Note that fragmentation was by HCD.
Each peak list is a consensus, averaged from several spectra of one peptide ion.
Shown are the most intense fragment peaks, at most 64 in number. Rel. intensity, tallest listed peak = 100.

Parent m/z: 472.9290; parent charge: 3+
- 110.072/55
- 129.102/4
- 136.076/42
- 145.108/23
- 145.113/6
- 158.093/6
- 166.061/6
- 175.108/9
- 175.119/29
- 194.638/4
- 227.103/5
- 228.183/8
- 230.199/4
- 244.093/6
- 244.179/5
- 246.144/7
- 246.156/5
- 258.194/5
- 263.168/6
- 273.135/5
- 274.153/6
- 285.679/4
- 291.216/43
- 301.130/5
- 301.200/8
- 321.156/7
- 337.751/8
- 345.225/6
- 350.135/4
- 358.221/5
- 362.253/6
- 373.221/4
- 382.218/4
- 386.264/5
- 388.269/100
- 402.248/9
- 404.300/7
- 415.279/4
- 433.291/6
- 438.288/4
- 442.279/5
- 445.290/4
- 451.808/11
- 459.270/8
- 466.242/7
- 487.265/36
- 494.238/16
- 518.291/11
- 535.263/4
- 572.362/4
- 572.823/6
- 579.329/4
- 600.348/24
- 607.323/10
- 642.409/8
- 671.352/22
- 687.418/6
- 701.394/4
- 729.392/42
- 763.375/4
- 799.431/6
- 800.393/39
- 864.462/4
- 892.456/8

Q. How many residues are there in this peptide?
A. Peptide length = 9 residues.

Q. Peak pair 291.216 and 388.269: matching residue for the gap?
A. Observed 97.053, residue mass 97.053, matched to proline (P).

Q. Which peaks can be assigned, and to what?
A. 291.216 (y1+), 388.269 (y2+), 194.638 (y2++), 263.168 (y3++), 244.179 (b1+), 358.221 (b2+), 487.265 (b3+), 600.348 (b4+), 729.392 (b5+), 892.456 (b6+), 799.431 (y5-H2O+), 459.270 (a3+), 572.362 (a4+), 701.394 (a5+), 864.462 (a6+), 244.093 (NE internal), 273.135 (YH-CO internal), 301.130 (YH internal), 110.072 (imm H), 136.076 (imm Y), 145.108 (whole tag)

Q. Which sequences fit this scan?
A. (+144.10)-VNELEYHPK(+144.10)
Posterior probability: 0.99
Competing matches: none in contention

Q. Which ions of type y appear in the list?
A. y1, y2 and y3.

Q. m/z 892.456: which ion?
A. m/z 892.456 is due to b6+, that is, the first 6 residues (VNELEY), charge 1+.

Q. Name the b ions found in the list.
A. b1, b2, b3, b4, b5 and b6.